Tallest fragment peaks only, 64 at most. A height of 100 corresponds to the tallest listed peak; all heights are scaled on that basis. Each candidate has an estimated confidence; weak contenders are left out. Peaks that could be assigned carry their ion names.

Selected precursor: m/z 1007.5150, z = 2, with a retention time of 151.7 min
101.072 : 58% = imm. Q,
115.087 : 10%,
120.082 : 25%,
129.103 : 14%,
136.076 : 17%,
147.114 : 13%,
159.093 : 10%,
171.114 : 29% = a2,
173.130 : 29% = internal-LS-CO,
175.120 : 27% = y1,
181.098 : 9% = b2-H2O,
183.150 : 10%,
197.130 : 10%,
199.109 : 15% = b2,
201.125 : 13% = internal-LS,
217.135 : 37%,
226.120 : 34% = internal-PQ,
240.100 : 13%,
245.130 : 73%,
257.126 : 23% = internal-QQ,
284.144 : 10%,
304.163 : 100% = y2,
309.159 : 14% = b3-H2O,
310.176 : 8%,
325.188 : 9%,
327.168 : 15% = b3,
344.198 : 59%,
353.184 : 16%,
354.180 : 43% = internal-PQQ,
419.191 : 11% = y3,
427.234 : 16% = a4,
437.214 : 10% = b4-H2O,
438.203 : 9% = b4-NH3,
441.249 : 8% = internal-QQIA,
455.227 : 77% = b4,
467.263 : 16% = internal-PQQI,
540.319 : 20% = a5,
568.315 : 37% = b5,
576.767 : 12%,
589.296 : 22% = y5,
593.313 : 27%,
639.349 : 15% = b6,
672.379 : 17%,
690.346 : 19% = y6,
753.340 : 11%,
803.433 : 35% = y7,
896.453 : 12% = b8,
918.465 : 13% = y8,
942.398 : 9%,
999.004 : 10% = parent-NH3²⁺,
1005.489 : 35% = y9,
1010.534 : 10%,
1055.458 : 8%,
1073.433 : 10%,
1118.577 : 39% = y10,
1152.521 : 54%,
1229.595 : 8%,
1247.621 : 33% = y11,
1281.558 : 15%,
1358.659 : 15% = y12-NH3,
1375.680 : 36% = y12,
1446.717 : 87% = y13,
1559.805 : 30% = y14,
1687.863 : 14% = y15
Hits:
* TPQQIAQELSDLTGLDER (0.99)
Mods: none
Chemical formula: C84H140N24O33
Error: +6.9 ppm
Matched intensity: 67%
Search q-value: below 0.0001
From protein: Small ribosomal subunit protein uS5m (CAALFM_C110470WA, A0A1D8PEV9)
Protein positions: 152-169
Species: Candida albicans
Order not fixed by the main ion series: T1-P2, G14-L15

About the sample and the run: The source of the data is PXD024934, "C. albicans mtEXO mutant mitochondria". Organism(s): Candida albicans. The sample: material: isolated mitochondria; extract: FASP trypsin digest. The digesting enzyme was trypsin. Setup: LTQ Orbitrap Elite, HCD.